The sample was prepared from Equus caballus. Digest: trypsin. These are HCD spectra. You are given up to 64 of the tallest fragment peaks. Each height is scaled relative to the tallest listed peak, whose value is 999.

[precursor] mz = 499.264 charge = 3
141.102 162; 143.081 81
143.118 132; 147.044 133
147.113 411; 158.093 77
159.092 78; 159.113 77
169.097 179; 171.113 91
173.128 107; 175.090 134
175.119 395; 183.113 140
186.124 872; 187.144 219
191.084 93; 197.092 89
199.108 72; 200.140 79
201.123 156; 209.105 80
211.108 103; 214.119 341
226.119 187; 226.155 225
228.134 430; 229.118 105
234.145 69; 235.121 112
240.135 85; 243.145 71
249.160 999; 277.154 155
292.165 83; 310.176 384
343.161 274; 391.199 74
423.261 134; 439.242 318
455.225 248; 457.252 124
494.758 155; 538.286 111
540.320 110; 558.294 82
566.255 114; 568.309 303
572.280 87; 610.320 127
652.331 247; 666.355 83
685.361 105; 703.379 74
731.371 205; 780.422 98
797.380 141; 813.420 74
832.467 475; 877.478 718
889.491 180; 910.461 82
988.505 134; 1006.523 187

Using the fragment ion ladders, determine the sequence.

Given a precursor m/z of 499.264 and a charge of 3+, the neutral mass equals 1494.770 Da.

y ions, from the C-terminus, starting at water plus a proton (19.018):
y1 147.113: +128.095 = K
y2 310.176: +163.063 = Y
y3 423.261: +113.085 = L/I
y4 538.286: +115.025 = D
y5 652.331: +114.045 = N
y6 780.422: +128.091 = K
y7 877.478: +97.056 = P
y8 1006.523: +129.045 = E
Subtract the last y ion from the whole peptide (MH+): 489.25 = residues left unassigned

b series | from N-terminus | start H+ (1.007):
b2 277.154: +276.147 = a gap that fits L/I + Y (order open)
b3 391.199: +114.045 = N

b 391.199 plus y 1006.523 differs from the neutral mass plus two protons by 99.06 = V

From these steps alone: {276.147}NVEPKNDLYK. Each L may be isoleucine.

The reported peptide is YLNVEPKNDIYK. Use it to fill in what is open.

The gap of 276.147 is YL, calculated 276.147.
The peptide's calculated mass is 1494.772 Da.

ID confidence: almost certain, 99%
Ion assignments: [(147.113, "y1"), (310.176, "y2"), (423.261, "y3"), (538.286, "y4"), (652.331, "y5"), (780.422, "y6"), (877.478, "y7"), (439.242, "y7++"), (1006.523, "y8"), (610.320, "y10++"), (277.154, "b2"), (391.199, "b3"), (292.165, "y2-H2O"), (988.505, "y8-H2O"), (494.758, "y8-H2O++"), (249.160, "a2"), (343.161, "int(NVE)"), (455.225, "int(PKND)"), (568.309, "int(PKNDI)"), (731.371, "int(PKNDIY)")]
Probably co-isolated: HAFSLKQLDNPAR, charge 3, m/z 499.60; its peaks: y1 175.119, b2 209.105, y4 457.252, y5 572.280, y6 685.361, y7 813.420